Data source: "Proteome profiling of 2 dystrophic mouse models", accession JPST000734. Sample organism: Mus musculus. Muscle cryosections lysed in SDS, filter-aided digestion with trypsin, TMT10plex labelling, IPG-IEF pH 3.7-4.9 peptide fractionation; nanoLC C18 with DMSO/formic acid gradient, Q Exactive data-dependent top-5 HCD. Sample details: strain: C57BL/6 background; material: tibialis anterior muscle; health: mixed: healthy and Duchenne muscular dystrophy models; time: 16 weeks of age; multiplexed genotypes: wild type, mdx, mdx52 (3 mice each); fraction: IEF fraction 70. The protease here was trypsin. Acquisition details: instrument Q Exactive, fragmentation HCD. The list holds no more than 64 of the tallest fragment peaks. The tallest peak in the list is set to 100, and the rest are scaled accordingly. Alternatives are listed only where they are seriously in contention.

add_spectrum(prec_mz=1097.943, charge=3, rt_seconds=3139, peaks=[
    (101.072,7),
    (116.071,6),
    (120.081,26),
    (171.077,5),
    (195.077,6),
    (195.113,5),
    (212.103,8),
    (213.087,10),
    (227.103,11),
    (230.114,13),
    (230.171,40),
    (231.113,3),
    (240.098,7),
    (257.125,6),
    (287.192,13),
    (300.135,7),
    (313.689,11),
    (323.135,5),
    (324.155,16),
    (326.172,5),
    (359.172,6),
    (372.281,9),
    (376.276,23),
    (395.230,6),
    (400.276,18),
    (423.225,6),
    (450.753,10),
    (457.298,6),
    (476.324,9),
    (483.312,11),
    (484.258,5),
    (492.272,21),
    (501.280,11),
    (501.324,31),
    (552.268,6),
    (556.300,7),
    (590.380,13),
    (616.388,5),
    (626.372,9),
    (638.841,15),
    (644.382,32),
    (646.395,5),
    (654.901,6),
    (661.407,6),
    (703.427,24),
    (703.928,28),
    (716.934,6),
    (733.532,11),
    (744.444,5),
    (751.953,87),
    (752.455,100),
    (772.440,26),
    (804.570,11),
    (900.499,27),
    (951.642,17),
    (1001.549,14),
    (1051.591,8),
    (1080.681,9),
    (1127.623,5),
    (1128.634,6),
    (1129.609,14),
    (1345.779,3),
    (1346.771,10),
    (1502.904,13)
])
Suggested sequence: (+229.16)-GLTE(+14.02)QQTQFTSLPDPPEVEFAK(+229.16)K(+229.16)
Conf.: 0.90
Modifications: a TMT 6/10/11-plex tag on the N-terminus, methylation on E4, a TMT 6/10/11-plex tag on K22 and a TMT 6/10/11-plex tag on K23
Elemental formula: C141[13C]12H242N31[15N]3O45
Matched intensity: 79%
Bond coverage: 17 of 22
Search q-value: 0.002
Order not shown by the fragments: F9-D14
Peak identities: 101.072 Q immonium, 120.081 F immonium, 195.113 internal PP, 212.103 internal QT-H2O, 213.087 internal PD, 227.103 internal PE, 230.114 internal QT, 230.171 whole tag, 257.125 internal QQ, 287.192 b1, 324.155 internal PPE, 326.172 internal LPD, 372.281 a2, 376.276 y1, 400.276 b2, 423.225 internal LPDP, 476.324 y4++, 483.312 b3-H2O, 501.324 b3, 552.268 internal PPEVE, 590.380 y6++, 616.388 a4, 626.372 b4-H2O, 644.382 b4, 654.901 y7++, 703.427 y8++, 703.928 y8++ 13C, 733.532 y2, 744.444 a5, 751.953 y9++, 752.455 y9++ 13C, 772.440 b5, 804.570 y3, 900.499 b6, 951.642 y4, 1001.549 b7, 1080.681 y5, 1129.609 b8, 1502.904 y9